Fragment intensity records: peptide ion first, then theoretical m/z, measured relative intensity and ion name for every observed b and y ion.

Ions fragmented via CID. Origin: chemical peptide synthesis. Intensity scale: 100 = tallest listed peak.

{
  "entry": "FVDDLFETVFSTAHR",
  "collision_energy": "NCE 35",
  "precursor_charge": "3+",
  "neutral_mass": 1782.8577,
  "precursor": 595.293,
  "peaks": [[818.902, 7, "y14++"], [769.368, 100, "y13++"], [718.363, 4, "y6"], [711.854, 6, "y12++"], [654.341, 3, "y11++"], [571.295, 3, "y5"], [524.265, 2, "y9++"], [484.263, 2, "y4"], [359.685, 1, "y6++"], [247.144, 5, "b2"]]
}

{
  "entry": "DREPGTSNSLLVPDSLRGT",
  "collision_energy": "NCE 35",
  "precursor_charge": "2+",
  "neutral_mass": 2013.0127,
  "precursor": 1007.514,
  "peaks": [[1742.892, 1, "y17"], [1613.849, 7, "y16"], [1481.723, 28, "b14"], [1366.696, 6, "b13"], [1358.727, 1, "y13"], [1271.695, 3, "y12"], [1269.643, 13, "b12"], [1170.575, 3, "b11"], [1157.652, 2, "y11"], [1070.620, 1, "y10"], [1057.491, 2, "b10"], [957.536, 6, "y9"], [950.000, 100, "y18++"], [947.984, 3, "b18++"], [919.474, 11, "b17++"], [844.452, 4, "y8"], [745.384, 15, "y7"], [683.852, 1, "b13++"], [533.304, 30, "y5"], [401.178, 3, "b3"]]
}

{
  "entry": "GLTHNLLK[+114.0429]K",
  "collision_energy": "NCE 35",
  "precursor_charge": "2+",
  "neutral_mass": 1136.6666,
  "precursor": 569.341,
  "peaks": [[991.568, 41, "b8"], [967.568, 9, "y7"], [866.521, 19, "y6"], [749.430, 32, "b7"], [729.462, 61, "y5"], [636.346, 17, "b6"], [615.419, 24, "y4"], [540.830, 40, "y8++"], [523.262, 14, "b5"], [502.335, 24, "y3"], [496.288, 16, "b8++"], [484.288, 100, "y7++"], [433.764, 78, "y6++"], [409.219, 14, "b4"], [389.251, 36, "y2"], [375.219, 3, "b7++"], [365.235, 2, "y5++"], [272.160, 4, "b3"], [171.113, 2, "b2"]]
}

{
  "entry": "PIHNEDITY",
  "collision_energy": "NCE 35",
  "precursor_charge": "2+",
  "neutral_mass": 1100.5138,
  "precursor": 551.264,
  "peaks": [[920.447, 63, "b8"], [819.400, 97, "b7"], [754.325, 3, "y6"], [706.315, 10, "b6"], [640.282, 3, "y5"], [591.289, 8, "b5"], [511.240, 4, "y4"], [462.246, 2, "b4"], [460.727, 100, "b8++"], [410.203, 13, "b7++"], [396.213, 6, "y3"], [353.661, 4, "b6++"], [348.203, 3, "b3"], [283.129, 59, "y2"], [182.081, 31, "y1"]]
}

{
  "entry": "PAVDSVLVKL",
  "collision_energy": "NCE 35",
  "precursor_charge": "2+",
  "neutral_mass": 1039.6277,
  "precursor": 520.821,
  "peaks": [[943.582, 28, "y9"], [909.540, 16, "b9"], [872.545, 89, "y8"], [781.445, 100, "b8"], [773.477, 69, "y7"], [682.377, 58, "b7"], [658.450, 37, "y6"], [571.418, 12, "y5"], [569.293, 17, "b6"], [472.349, 22, "y4"], [470.225, 15, "b5"], [455.274, 84, "b9++"], [436.776, 5, "y8++"], [383.193, 73, "b4"], [359.265, 22, "y3"], [329.729, 1, "y6++"], [286.213, 1, "y5++"], [268.166, 23, "b3"], [260.197, 85, "y2"], [169.097, 26, "b2"]]
}

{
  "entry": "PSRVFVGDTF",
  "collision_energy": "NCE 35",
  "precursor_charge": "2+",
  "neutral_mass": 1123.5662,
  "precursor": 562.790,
  "peaks": [[1027.521, 4, "y9"], [959.495, 41, "b9"], [940.489, 3, "y8"], [858.447, 63, "b8"], [784.388, 7, "y7"], [743.420, 17, "b7"], [686.398, 87, "b6"], [685.319, 8, "y6"], [587.330, 31, "b5"], [538.251, 15, "y5"], [480.251, 100, "b9++"], [470.748, 3, "y8++"], [440.262, 14, "b4"], [439.182, 5, "y4"], [429.727, 65, "b8++"], [382.161, 2, "y3"], [372.214, 2, "b7++"], [343.703, 6, "b6++"], [341.193, 9, "b3"], [294.169, 1, "b5++"], [267.134, 32, "y2"], [185.092, 1, "b2"], [166.086, 11, "y1"]]
}

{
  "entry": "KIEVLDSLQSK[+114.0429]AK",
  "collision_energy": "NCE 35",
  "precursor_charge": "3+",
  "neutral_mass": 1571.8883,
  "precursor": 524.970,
  "peaks": [[1113.615, 1, "b10"], [1026.583, 5, "b9"], [990.521, 1, "y8"], [898.524, 20, "b8"], [875.495, 1, "y7"], [788.462, 4, "y6"], [785.440, 53, "b7"], [722.904, 15, "y12++"], [713.899, 14, "b12++"], [698.408, 24, "b6"], [678.380, 20, "b11++"], [675.378, 93, "y5"], [666.362, 5, "y11++"], [601.841, 3, "y10++"], [583.381, 19, "b5"], [557.311, 12, "b10++"], [552.306, 5, "y9++"], [547.320, 100, "y4"], [513.795, 58, "b9++"], [495.764, 7, "y8++"], [470.297, 15, "b4"], [460.288, 25, "y3"], [449.766, 8, "b8++"], [438.251, 14, "y7++"], [394.735, 9, "y6++"], [393.224, 10, "b7++"], [371.229, 6, "b3"], [349.708, 1, "b6++"], [338.193, 16, "y5++"], [292.194, 2, "b5++"], [274.164, 3, "y4++"], [242.186, 4, "b2"], [230.648, 1, "y3++"], [218.150, 11, "y2"]]
}

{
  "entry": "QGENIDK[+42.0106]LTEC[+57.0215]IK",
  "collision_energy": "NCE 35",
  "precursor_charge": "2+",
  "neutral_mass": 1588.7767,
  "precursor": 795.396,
  "peaks": [[1461.725, 1, "y12"], [1443.678, 6, "b12"], [1404.704, 3, "y11"], [1330.594, 3, "b11"], [1275.661, 13, "y10"], [1170.564, 6, "b10"], [1161.618, 13, "y9"], [1048.534, 100, "y8"], [1041.521, 4, "b9"], [940.473, 8, "b8"], [933.507, 36, "y7"], [827.389, 4, "b7"], [763.402, 47, "y6"], [731.366, 4, "y12++"], [722.343, 1, "b12++"], [702.856, 4, "y11++"], [657.284, 12, "b6"], [650.318, 64, "y5"], [638.334, 3, "y10++"], [581.313, 1, "y9++"], [549.270, 23, "y4"], [542.257, 4, "b5"], [524.771, 55, "y8++"], [521.264, 1, "b9++"], [429.173, 1, "b4"], [420.228, 19, "y3"], [414.198, 1, "b7++"], [315.130, 2, "b3"], [260.197, 2, "y2"]]
}